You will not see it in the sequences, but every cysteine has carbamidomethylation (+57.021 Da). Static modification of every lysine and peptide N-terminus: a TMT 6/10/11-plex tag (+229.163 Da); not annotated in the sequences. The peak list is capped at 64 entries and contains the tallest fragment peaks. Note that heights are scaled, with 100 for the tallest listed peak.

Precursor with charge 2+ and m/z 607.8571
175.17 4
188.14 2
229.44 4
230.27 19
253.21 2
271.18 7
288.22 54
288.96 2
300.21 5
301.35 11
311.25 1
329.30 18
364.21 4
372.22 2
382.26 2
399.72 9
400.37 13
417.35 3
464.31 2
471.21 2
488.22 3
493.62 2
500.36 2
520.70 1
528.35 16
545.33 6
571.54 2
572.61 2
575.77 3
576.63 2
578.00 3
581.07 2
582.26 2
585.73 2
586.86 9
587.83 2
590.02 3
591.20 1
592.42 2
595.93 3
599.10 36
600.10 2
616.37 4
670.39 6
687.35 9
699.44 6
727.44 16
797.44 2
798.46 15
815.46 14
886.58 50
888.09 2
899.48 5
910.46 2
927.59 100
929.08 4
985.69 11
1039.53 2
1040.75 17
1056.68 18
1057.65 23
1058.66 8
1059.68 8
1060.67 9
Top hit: VAQAQAELR - 0.99
Modified residues: only the fixed ones
Calculated monoisotopic mass: 1213.6982 Da
Precursor mass error: +1.2 ppm
Explained intensity: 68%
Bonds covered: 8 of 8
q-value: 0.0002
From protein: Uncharacterized protein (PAPYR_4969, A0ABQ8UME4)
Measured neutral mass: 1213.700 Da
Ion assignments: {"175.17": "y1 +R", "288.22": "y2 +L", "417.35": "y3 +E", "488.22": "y4 +A", "616.37": "y5 +Q", "687.35": "y6 +A", "815.46": "y7 +Q", "886.58": "y8 +A", "329.30": "b1 +V", "400.37": "b2 +A", "528.35": "b3 +Q", "727.44": "b5 +AQ", "798.46": "b6 +A", "927.59": "b7 +E", "1040.75": "b8 +L", "271.18": "y2-17", "670.39": "y6-17", "382.26": "b2-18", "301.35": "a1", "500.36": "a3", "699.44": "a5", "899.48": "a7", "599.10": "prec-18(2+)"}

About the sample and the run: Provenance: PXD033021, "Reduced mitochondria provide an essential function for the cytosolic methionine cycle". Sample from Paratrimastix pyriformis. The sample was digested using trypsin. Acquisition details: instrument Orbitrap Fusion, fragmentation CID. Fragment masses are of low resolution, good to about 0.5 m/z.